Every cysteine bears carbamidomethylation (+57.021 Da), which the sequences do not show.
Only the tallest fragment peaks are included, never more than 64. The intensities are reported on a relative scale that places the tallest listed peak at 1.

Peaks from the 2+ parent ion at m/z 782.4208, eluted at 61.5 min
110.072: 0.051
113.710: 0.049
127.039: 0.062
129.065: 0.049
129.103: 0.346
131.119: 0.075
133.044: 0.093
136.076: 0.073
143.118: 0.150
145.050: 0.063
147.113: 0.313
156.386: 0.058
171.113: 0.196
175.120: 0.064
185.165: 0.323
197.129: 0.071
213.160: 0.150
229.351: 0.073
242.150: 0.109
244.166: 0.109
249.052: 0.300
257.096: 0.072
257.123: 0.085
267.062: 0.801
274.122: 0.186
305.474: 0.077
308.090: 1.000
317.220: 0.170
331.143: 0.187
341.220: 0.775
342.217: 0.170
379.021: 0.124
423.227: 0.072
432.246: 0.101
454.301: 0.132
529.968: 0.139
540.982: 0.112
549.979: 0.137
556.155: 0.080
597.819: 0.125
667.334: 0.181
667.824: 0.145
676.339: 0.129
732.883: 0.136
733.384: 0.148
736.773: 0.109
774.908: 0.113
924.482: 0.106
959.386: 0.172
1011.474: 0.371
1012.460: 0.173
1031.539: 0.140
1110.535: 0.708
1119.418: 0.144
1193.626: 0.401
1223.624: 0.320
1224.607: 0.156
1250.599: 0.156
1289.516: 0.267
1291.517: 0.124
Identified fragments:
| m/z | ion |
|---|---|
| 147.11 | y1 +K |
| 423.23 | y3 +FE |
| 1011.47 | y8 |
| 1110.54 | y9 +V |
| 1223.62 | y10 +I |
| 676.34 | y11++ +Q |
| 732.88 | y12++ +L |
| 213.16 | b2 +VL |
| 341.22 | b3 +Q |
| 454.30 | b4 +I |
| 129.10 | y1-H2O |
| 667.33 | y11-H2O++ |
| 667.82 | y11-NH3++ |
| 185.17 | a2 |
| 733.38 | y12++ 13C |
Sequence: VLQIVESKEDFEK
Match confidence: 0.99
PTMs: none | Calculated monoisotopic mass: 1562.8192 Da | Mass error: +5.0 ppm | Share of listed intensity explained: 37% | Cleavages seen: 7 of 12 | Observed mass: 1562.827 Da | Order taken from the database: E6-D10, F11-E12

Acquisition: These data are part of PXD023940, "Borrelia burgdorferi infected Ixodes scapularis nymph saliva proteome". The study identifies saliva proteins secreted by Ixodes scapularis nymph ticks, uninfected or infected with Borrelia burgdorferi, to find candidates linked to Lyme disease transmission. Saliva was collected non-invasively from unfed nymphs, from nymphs fed on rabbits every 12 h through 72 h, and from replete-fed nymphs. Each time point was analysed by LC-MS/MS in triplicate. Saliva collected into 2% pilocarpine-PBS; about 2 µg protein digested in-solution with trypsin in 2 M urea, reduced with TCEP, alkylated with iodoacetamide; nanoflow LC-MS/MS on a Q Exactive; spectral counting (NSAF). The sample: organism: Ixodes scapularis; material: saliva. The enzyme used for digestion was trypsin. The data come from Q Exactive.